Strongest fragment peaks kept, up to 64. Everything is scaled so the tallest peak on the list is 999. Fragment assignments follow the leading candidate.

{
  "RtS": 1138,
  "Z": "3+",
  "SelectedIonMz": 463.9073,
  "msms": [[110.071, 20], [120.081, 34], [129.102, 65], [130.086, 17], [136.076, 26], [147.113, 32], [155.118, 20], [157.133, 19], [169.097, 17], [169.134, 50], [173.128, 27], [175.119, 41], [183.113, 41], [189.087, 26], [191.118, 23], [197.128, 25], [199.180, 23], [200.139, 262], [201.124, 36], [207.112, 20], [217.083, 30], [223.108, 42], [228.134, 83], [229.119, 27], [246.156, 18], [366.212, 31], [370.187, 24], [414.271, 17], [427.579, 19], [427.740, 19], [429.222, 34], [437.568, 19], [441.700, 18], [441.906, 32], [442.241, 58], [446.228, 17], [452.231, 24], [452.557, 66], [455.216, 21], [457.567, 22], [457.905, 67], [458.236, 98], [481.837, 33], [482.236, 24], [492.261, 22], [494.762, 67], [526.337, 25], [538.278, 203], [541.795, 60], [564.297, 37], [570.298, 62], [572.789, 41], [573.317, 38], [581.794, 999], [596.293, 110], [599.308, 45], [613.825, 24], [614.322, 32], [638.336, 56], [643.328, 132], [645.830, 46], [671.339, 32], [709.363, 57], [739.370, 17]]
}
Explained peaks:
175.119 → y(1)
366.212 → y(6)^2+
494.762 → y(9)^2+
538.278 → y(10)^2+
581.794 → y(11)^2+
638.336 → y(12)^2+
228.134 → b(2)
572.789 → y(11)-H2O^2+
200.139 → a(2)
457.905 → precursor-H2O^3+
458.236 → precursor-NH3^3+
173.128 → internal LS-CO
183.113 → internal LS-H2O
201.124 → internal LS
Likeliest peptide: NLSSGAETREGLR
Chance of being right: 99%
PTMs: none; Chemical formula: C55H96N20O22; Calculated monoisotopic mass: 1388.7008 Da; Mass error: -0.5 ppm; Explained intensity: 54%; Cleavages seen: 6 of 12; Measured neutral mass: 1388.700 Da; Residues the ladder does not order: G5-E7, T8-L12

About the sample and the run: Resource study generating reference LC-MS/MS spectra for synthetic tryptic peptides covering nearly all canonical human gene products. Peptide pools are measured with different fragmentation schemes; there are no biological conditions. Recorded for this sample: run type: standard. Frag. method: HCD. The sample consists of synthetic peptides.